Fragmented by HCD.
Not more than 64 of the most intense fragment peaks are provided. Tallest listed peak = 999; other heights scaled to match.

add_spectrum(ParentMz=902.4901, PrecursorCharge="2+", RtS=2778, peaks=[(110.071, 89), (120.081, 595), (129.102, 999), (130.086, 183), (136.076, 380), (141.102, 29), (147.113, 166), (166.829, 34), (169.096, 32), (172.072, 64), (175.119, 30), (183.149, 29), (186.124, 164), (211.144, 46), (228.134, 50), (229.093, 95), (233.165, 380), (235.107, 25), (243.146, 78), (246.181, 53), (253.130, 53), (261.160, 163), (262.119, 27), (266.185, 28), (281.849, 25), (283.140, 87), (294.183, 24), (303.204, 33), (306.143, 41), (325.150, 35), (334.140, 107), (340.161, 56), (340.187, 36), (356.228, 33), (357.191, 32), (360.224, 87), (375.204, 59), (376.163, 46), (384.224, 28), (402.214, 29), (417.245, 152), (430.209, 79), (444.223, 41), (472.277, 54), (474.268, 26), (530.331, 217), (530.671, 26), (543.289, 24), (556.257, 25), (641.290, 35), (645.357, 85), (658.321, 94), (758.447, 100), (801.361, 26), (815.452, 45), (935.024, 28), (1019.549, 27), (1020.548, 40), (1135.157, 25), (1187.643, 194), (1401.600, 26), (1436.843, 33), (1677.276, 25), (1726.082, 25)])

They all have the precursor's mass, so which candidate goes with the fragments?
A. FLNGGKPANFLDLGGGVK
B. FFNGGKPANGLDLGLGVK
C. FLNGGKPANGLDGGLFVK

Final answer: A, FLNGGKPANFLDLGGGVK.

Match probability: 99%
Fragment ions: 120.081 F immonium | 129.102 y1-H2O | 130.086 y1-NH3 | 141.102 int. PA-CO | 147.113 y1 | 169.096 int. PA | 172.072 int. NG | 186.124 int. GK | 228.134 int. LN | 229.093 int. NGG | 233.165 a2 | 243.146 b2-H2O | 246.181 y2 | 261.160 b2 | 262.119 int. NF | 283.140 int. PAN | 303.204 y3 | 357.191 b3-H2O | 360.224 y4 | 375.204 b3 | 417.245 y5 | 430.209 int. PANF | 530.331 y6 | 645.357 y7 | 658.321 int. PANFLD | 758.447 y8 | 1019.549 y10 | 1187.643 y12